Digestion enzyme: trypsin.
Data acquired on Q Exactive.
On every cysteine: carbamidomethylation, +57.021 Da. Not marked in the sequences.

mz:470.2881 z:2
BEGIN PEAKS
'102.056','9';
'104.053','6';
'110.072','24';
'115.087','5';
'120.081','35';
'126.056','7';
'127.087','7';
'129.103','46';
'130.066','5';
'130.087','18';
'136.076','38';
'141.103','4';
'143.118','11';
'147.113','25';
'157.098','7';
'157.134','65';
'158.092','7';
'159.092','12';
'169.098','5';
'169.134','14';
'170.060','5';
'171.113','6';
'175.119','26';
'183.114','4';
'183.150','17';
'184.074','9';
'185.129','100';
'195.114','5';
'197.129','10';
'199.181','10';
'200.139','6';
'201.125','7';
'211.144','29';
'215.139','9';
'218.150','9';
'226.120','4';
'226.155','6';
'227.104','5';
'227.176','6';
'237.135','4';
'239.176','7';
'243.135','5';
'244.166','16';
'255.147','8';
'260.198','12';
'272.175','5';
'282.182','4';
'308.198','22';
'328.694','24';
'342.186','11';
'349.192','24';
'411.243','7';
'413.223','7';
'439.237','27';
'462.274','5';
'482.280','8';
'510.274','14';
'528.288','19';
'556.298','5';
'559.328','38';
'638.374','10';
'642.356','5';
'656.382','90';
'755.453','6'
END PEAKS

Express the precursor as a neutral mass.
With 1.00728 as the proton mass, (m/z − 1.00728) × 2 = 938.562 Da.

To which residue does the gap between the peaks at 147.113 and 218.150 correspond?
The residue mass of alanine (A) is 71.037, which matches the gap of 71.037.

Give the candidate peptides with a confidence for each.
LAVPPIMAK
Confidence: 99%

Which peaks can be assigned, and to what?
104.053 is imm M, 129.103 is y1-H2O, 130.087 is y1-NH3, 143.118 is AV-CO internal, 147.113 is y1, 157.134 is a2, 169.134 is VP-CO internal, 171.113 is AV internal, 183.150 is PI-CO internal, 185.129 is b2, 195.114 is PP internal, 197.129 is VP internal, 200.139 is y2-H2O, 201.125 is y2-NH3, 211.144 is PI internal, 218.150 is y2, 308.198 is PPI internal, 328.694 is y6++, 342.186 is PIM internal, 349.192 is y3, 413.223 is PIMA internal, 439.237 is PPIM internal, 462.274 is y4, 510.274 is PPIMA internal, 559.328 is y5, 656.382 is y6, 755.453 is y7